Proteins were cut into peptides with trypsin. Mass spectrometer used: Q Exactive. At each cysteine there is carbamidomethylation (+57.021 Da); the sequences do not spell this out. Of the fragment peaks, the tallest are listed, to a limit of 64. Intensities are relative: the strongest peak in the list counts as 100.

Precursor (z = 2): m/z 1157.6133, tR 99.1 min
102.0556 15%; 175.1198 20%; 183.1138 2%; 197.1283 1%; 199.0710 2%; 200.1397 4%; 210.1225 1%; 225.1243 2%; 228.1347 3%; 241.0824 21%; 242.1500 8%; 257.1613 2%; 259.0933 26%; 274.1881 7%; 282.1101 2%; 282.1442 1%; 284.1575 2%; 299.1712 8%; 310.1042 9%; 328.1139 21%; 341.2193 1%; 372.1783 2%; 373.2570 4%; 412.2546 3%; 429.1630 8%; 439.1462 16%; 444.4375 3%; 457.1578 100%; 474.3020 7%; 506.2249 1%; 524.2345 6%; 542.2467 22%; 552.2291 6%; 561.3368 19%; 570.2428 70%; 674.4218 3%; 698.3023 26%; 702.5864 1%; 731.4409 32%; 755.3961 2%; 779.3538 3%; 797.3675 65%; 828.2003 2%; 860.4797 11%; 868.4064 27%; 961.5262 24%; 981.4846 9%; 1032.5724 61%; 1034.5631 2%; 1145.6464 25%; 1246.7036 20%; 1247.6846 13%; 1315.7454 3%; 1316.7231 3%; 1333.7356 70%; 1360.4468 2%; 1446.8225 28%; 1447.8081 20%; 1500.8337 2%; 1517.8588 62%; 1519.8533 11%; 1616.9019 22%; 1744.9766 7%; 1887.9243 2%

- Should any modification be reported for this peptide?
  Yes, this peptide carries cyclisation to pyroglutamate on the N-terminus.

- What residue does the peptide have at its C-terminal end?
  It is arginine (R).

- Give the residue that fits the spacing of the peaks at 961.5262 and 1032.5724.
  Delta = 71.0462; match: alanine (A) (residue mass 71.0371).

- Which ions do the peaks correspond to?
  175.1198 y1 +R | 274.1881 y2 +V | 373.2570 y3 +V | 474.3020 y4 +T | 561.3368 y5 +S | 674.4218 y6 +L | 731.4409 y7 +G | 860.4797 y8 +E | 961.5262 y9 +T | 1032.5724 y10 +A | 1145.6464 y11 +L | 1246.7036 y12 +T | 1333.7356 y13 +S | 1446.8225 y14 +L | 1517.8588 y15 +A | 1744.9766 y17 +QV | 199.0710 b2 +[Gln->pyro-Glu]-QS | 328.1139 b3 +E | 457.1578 b4 +E | 570.2428 b5 +I | 698.3023 b6 +Q | 797.3675 b7 +V | 868.4064 b8 +A | 981.4846 b9 +L | 257.1613 y2-NH3 | 1316.7231 y13-NH3 | 1500.8337 y15-NH3 | 310.1042 b3-H2O | 439.1462 b4-H2O | 552.2291 b5-H2O | 779.3538 b7-H2O | 429.1630 a4 | 542.2467 a5 | 200.1397 QV-CO internal | 228.1347 QV internal | 241.0824 EE-H2O internal | 242.1500 IQ internal | 259.0933 EE internal | 299.1712 QVA internal | 341.2193 IQV internal | 372.1783 EEI internal | 412.2546 IQVA internal | 102.0556 immonium E

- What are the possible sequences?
  [Gln->pyro-Glu]-QSEEIQVALSTLATEGLSTVVR
How sure: confident
Not ruled out: none

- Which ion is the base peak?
  What appears at m/z 457.1578 is b4, namely the first 4 residues (QSEE), charge 1+.